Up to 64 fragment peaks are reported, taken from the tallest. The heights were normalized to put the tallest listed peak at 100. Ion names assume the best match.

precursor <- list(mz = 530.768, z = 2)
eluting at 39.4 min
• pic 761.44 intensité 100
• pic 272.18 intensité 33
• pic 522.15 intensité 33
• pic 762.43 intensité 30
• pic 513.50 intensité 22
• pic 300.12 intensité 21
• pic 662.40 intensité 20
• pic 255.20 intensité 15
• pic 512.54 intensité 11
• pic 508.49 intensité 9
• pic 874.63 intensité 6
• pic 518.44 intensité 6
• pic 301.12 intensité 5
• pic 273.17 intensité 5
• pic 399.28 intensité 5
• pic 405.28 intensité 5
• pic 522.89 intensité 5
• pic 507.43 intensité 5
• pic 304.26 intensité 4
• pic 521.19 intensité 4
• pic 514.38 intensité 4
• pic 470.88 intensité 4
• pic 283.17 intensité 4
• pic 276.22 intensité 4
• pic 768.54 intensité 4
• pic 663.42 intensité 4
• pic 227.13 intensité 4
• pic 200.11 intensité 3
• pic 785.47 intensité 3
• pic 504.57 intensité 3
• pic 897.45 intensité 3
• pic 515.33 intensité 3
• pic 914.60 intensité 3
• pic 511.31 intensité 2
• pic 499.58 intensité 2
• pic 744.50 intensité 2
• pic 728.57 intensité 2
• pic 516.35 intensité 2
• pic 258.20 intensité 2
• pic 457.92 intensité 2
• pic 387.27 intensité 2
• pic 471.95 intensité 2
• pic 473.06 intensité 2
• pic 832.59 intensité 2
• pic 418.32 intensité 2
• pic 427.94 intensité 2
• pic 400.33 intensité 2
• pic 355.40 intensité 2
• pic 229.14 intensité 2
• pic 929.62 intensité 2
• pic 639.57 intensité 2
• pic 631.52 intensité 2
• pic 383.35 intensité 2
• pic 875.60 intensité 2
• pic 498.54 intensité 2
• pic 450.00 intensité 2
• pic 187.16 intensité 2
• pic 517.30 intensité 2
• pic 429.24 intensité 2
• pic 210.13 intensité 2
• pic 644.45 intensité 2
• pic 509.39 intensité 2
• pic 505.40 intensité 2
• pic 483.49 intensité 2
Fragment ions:
276.22	y2
405.28	y3
662.40	y5
761.44	y6
874.63	y7
300.12	b2
399.28	b3
785.47	b6
914.60	b7
387.27	y3-H2O
744.50	y6-NH3
897.45	b7-NH3
272.18	a2
522.15	precursor-H2O 2+
663.42	y5 M+1
762.43	y6 M+1
875.60	y7 M+1
Possible peptides:
1) WIVEQEEK 99%
Modifications: none | Matched intensity: 61% | Cleavages seen: 6 of 7 | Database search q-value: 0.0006 | Neutral mass: 1059.521 Da

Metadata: This sample is of Clostridioides difficile 050-P50-2011 origin. Sample conditions: material: cells (cytoplasmic proteome); genotype: wild type; treatment: low iron; dose: 0.2 µM iron; time: exponential growth phase; medium: Clostridium difficile minimal medium (CDMM). Digestion protease: trypsin. Spectra were acquired by CID fragmentation; the instrument was LTQ Orbitrap Elite. Fragment tolerance: 0.5 m/z.